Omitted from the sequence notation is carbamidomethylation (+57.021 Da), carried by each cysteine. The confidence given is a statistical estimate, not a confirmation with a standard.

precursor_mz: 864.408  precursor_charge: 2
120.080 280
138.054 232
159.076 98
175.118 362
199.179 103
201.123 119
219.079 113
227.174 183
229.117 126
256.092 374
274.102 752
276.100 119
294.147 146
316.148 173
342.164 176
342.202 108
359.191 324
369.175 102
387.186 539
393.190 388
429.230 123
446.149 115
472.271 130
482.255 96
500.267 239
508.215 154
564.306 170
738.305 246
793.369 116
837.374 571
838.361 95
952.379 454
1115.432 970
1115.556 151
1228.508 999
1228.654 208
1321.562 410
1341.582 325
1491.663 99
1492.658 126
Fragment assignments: y1 (175.118), y3 (393.190), y4 (508.215), y6 (738.305), y7 (837.374), b2 (159.076), b3 (274.102), b4 (387.186), b5 (500.267), b3-18 (256.092), b4-18 (369.175), b5-18 (482.255), a4 (359.191), a5 (472.271), int(SDL) (316.148), int(DLL) (342.202), int(SDLL) (429.230)
Putative IDs:
- ASDLLLYDVTEN(deam)SMR (99%)
Modified residues: deamidation on N12; Explained intensity: 45%; Bonds covered: 9 of 14; Source protein: Collagen alpha-1(XIV) chain (COL14A1, Q05707); Residues: 446-460; Protein's organism: Homo sapiens; Observed mass: 1726.801 Da

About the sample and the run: The sample is from Homo sapiens. Sample details: clinical group: histologically normal; time: adult; material: ovary; extract: basic reversed-phase peptide fractionation; method: basic reversed-phase fractionation, LTQ Orbitrap Elite; fraction: 06. Fragmentation | HCD.